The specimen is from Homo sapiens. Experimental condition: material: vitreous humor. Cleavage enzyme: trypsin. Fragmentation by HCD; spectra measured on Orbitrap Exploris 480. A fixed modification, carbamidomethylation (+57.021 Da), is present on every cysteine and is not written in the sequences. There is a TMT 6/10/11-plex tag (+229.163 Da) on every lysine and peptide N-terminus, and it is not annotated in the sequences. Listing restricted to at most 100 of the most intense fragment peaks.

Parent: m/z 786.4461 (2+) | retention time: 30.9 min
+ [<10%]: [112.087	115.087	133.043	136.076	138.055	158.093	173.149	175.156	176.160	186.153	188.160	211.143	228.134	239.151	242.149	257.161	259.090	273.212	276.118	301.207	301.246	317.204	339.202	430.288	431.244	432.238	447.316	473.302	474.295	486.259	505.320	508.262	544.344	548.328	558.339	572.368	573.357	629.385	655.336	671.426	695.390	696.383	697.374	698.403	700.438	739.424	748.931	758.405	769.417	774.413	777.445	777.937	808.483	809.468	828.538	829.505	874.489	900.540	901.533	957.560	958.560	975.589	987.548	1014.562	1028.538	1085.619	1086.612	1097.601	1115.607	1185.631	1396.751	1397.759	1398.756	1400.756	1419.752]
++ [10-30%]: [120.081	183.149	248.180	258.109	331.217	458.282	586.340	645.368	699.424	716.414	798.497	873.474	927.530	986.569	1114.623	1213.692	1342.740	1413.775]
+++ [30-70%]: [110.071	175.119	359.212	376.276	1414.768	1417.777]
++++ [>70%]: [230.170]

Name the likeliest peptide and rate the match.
{"EVQLVETGGGLIQ": 0.99}

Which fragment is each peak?
645.37	y7
774.41	y8 +E
873.47	y9 +V
986.57	y10 +L
1114.62	y11 +Q
1213.69	y12 +V
359.21	b1 +E
458.28	b2 +V
586.34	b3 +Q
699.42	b4 +L
798.50	b5 +V
927.53	b6 +E
1085.62	b8 +TG
242.15	y2-18
1097.60	y11-17
331.22	a1
430.29	a2
558.34	a3
777.45	precursor-18(2+)
777.94	precursor-17(2+)
228.13	int(GGL)
230.17	whole tag

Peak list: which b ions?
b1, b2, b3, b4, b5, b6 and b8.